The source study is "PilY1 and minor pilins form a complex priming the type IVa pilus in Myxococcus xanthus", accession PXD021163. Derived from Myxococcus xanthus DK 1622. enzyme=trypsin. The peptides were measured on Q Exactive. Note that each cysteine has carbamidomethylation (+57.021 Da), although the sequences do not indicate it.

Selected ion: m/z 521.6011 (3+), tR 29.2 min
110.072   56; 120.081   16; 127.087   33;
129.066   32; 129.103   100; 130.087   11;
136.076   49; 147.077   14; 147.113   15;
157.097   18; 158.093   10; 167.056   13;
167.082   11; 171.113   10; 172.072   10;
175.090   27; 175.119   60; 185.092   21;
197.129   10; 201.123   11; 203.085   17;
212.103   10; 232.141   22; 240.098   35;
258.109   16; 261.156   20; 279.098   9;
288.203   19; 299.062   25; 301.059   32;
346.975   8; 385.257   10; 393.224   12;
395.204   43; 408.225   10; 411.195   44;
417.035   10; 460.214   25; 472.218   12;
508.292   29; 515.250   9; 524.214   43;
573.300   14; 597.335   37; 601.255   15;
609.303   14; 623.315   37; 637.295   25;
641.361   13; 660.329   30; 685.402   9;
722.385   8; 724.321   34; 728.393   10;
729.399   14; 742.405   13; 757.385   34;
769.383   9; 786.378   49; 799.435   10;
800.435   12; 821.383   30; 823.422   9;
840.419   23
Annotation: 175.119 = y1 | 524.214 = y4 | 637.295 = y5 | 724.321 = y6 | 821.383 = y7 | 411.195 = y7++ | 641.361 = b6 | 742.405 = b7 | 158.093 = y1-NH3 | 460.214 = y4-CH4SO | 573.300 = y5-CH4SO | 660.329 = y6-CH4SO | 757.385 = y7-CH4SO
Proposed peptide: VKGNLETPSLSM(ox)DR
Conf.: fairly confident
Monoisotopic mass: 1561.7770 Da
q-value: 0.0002
Taxon: Myxococcus xanthus
Probable second peptide in the scan: EQYDIYGR [z=2] - 232.141 = y2 | 258.109 = b2 | 395.204 = y3 | 508.292 = y4 | 623.315 = y5 | 786.378 = y6